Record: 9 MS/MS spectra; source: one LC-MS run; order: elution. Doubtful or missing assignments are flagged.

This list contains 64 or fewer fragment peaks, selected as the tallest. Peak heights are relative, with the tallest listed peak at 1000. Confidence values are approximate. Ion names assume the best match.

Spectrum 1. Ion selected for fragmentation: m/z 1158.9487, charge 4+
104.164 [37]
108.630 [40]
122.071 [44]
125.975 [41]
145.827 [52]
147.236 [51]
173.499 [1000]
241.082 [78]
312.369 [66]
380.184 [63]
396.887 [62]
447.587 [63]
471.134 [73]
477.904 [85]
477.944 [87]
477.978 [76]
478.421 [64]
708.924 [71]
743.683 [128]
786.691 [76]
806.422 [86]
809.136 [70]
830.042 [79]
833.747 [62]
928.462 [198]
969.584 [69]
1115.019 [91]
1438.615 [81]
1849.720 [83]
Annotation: none made
Candidate peptides: unknown

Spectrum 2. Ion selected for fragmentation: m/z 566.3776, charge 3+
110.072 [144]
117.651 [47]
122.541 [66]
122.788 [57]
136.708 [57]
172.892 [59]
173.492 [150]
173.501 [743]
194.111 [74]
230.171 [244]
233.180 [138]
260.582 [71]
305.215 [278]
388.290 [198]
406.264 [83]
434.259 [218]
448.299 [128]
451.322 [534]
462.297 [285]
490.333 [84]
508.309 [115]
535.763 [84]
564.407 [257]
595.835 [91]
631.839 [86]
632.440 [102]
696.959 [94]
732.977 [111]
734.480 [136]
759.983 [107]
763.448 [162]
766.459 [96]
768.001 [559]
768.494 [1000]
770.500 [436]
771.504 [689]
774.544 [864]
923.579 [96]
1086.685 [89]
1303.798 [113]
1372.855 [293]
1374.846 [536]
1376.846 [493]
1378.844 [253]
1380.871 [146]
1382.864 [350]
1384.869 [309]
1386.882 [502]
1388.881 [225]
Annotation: [(451.322, "y1"), (564.407, "y2"), (774.544, "y4"), (632.440, "y6(2+)"), (434.259, "b1"), (923.579, "b3"), (462.297, "b3(2+)"), (406.264, "a1"), (305.215, "cleaved tag")]
Candidate peptides:
1. (+304.21)-EGK(+304.21)PLLK(+304.21) (prob. 0.45)

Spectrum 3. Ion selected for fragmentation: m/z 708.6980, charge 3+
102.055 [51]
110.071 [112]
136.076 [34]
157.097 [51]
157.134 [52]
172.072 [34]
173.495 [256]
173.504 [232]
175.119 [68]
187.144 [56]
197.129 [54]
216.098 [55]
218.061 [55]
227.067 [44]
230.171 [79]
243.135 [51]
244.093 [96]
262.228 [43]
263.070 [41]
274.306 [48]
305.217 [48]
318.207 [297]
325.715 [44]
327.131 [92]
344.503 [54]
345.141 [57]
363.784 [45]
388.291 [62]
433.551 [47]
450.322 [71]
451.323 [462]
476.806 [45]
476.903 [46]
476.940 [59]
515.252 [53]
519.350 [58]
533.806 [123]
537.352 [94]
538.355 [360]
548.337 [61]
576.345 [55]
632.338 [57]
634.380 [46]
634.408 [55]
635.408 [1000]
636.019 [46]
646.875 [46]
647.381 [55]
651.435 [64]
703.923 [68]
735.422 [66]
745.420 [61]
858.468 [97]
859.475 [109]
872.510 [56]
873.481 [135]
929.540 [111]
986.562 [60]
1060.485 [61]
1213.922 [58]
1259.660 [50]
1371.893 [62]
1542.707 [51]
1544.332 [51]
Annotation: none made
Candidate peptides: not identified

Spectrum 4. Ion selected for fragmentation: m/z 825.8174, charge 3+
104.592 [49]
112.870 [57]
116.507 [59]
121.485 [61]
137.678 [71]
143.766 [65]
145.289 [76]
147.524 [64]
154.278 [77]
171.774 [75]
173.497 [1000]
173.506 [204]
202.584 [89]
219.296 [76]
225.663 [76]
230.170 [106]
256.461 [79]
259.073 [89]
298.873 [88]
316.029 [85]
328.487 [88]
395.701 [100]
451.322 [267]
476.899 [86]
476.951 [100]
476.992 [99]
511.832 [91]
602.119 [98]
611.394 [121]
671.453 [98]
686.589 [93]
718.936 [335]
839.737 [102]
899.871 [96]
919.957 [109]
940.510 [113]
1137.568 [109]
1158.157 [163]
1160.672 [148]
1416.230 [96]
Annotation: none made
Candidate peptides: none found

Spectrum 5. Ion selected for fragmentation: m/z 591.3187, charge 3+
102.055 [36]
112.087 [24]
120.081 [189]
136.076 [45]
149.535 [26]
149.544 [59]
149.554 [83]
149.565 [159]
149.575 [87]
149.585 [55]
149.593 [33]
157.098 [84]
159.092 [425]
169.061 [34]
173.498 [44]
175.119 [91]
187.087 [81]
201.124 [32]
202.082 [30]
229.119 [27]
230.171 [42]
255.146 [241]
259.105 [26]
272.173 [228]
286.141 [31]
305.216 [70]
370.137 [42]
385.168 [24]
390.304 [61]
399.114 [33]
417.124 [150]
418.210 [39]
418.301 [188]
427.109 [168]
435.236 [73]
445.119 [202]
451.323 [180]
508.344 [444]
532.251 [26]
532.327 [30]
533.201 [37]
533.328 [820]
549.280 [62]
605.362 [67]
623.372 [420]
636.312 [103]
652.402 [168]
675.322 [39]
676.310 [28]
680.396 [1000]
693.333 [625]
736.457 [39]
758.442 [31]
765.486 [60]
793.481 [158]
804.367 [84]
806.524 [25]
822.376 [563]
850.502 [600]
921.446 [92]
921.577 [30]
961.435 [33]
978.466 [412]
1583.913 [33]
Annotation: none made
Candidate peptides: no peptide assigned
Some peaks fit a peptide that may have been co-isolated: (+304.21)-LDFIGVEGSNYPR (3+, m/z 590.98): y1 175.119, y2 272.173, y3 435.236, b2 533.328, y4 549.280, y5 636.312, b3 680.396, y6 693.333, b4 793.481, y7 822.376, b5 850.502, y8 921.446, y9 978.466

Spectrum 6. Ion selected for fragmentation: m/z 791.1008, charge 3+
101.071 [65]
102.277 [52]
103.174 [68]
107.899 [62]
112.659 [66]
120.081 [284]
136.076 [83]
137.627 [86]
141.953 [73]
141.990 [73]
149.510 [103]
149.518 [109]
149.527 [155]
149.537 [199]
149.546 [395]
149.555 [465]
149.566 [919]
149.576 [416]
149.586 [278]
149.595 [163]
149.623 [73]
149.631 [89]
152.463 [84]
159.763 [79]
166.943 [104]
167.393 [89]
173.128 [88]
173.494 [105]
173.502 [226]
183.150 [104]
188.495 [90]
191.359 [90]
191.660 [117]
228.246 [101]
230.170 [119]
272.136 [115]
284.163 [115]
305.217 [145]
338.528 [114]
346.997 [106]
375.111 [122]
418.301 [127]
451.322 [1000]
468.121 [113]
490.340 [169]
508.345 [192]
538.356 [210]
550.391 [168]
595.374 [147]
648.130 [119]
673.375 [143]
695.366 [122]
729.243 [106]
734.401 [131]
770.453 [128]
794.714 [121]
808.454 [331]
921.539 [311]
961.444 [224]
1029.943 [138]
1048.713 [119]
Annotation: none made
Candidate peptides: unassigned

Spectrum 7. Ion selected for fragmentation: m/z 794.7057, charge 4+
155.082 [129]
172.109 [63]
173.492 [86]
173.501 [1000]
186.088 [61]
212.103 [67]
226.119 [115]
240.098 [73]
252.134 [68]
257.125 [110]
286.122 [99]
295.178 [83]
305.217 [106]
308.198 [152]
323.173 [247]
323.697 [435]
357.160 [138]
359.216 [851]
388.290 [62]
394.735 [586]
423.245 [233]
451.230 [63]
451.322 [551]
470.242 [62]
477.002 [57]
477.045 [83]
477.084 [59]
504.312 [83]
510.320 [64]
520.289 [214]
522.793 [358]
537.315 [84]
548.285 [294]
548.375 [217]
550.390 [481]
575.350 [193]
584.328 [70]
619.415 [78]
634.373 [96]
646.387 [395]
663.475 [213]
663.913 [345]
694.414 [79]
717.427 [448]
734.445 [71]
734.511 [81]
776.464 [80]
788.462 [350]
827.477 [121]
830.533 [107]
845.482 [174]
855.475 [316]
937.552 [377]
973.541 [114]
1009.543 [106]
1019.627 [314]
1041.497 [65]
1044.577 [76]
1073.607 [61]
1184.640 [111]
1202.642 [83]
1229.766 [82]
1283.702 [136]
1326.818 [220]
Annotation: none made
Candidate peptides: unknown
Some peaks fit a peptide that may have been co-isolated: (+304.21)-GAAAAAAGQAGTVPPGAPGAPPLPGMAIVK(+304.21) (4+, m/z 794.46): y1 451.322, b3 504.312, y2 550.390, b4 575.350, b5 646.387, y3 663.475, b6 717.427, y4 734.511, b7 788.462, b8 845.482, b9 973.541, y7 1019.627, b10 1044.577, b12 1202.642, y9 1229.766, y10 1326.818

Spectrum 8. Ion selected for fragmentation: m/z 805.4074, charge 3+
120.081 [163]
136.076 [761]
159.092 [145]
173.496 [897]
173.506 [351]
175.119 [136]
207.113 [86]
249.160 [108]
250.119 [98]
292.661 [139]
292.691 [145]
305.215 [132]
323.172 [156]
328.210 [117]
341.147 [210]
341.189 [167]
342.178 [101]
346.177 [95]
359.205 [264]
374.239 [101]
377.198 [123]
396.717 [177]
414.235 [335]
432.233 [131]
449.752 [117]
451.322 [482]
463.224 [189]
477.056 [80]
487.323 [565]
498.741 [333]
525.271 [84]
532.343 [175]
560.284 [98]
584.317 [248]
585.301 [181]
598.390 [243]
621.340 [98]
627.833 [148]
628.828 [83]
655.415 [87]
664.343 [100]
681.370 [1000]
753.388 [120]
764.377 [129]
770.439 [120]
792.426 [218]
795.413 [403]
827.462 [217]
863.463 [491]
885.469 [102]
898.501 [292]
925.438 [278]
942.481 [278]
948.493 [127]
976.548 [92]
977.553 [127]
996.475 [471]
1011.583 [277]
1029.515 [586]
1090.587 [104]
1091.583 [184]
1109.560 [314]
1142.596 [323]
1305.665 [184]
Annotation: none made
Candidate peptides: unknown
Some peaks fit a peptide that may have been co-isolated: (+304.21)-LNMEAINYMAADGDFK(+304.21) (3+, m/z 804.41): y1 451.322, b2 532.343, y2 598.390, y4 770.439, b4 792.426, b5 863.463, y5 885.469, b6 976.548, b7 1090.587

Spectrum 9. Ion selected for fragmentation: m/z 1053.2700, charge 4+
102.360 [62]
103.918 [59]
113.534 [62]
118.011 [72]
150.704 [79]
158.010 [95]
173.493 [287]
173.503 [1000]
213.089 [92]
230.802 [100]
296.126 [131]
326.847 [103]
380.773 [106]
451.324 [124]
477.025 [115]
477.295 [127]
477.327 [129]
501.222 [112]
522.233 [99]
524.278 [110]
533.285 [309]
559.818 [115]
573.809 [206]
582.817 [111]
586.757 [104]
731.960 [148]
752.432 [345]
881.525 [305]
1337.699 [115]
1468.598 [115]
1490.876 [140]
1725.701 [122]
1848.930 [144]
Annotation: none made
Candidate peptides: no confident match

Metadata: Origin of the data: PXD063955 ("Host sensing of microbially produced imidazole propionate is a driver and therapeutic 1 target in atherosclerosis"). Source species: Mus musculus. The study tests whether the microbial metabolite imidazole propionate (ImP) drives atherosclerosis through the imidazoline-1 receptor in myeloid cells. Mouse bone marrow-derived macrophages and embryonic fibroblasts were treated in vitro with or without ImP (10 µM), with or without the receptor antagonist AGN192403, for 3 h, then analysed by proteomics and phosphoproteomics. Peptides were generated by digestion with trypsin. The spectra come from Orbitrap Fusion, and fragmentation was by HCD.